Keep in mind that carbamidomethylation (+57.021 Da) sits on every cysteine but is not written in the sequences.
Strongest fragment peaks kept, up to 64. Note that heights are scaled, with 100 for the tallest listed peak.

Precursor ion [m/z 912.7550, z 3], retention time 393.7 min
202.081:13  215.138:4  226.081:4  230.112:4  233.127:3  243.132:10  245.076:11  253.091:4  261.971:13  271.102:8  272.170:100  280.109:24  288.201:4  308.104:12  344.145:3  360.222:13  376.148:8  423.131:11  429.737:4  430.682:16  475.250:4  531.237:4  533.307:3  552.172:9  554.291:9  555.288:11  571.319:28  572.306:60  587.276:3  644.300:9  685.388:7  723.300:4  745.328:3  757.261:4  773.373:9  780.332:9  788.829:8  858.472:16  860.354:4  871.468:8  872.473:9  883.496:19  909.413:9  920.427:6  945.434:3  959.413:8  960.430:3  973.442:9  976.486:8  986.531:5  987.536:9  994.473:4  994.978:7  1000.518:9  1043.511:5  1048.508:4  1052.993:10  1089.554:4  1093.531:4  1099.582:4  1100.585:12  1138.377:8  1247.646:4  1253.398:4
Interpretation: CFDEVVGIDYSQSFINACNELKK
Est. probability: 90%
Lower-ranked matches: nothing close
Mods: only the fixed ones
Calculated mass: 2735.2571 Da
Precursor mass error: -5.1 ppm
From protein: Methyltransferase type 11 domain-containing protein (TRIADDRAFT_57054, B3S0H9)
Neutral mass: 2735.243 Da
Residues whose order the peaks leave open: C1-F2, V6-F14, N16-K23
Assignments:
976.486	y8
1089.554	y9
1043.511	y18++
308.104	b2
423.131	b3
552.172	b4
280.109	a2

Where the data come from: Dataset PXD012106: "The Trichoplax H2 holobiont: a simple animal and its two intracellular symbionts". In terms of species, the sample is from Trichoplax sp. H2. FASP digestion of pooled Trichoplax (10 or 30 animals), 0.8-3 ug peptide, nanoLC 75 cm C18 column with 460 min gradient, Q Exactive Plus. Experimental condition: material: whole animals. The enzyme used for digestion was trypsin. Note that fragmentation was by HCD.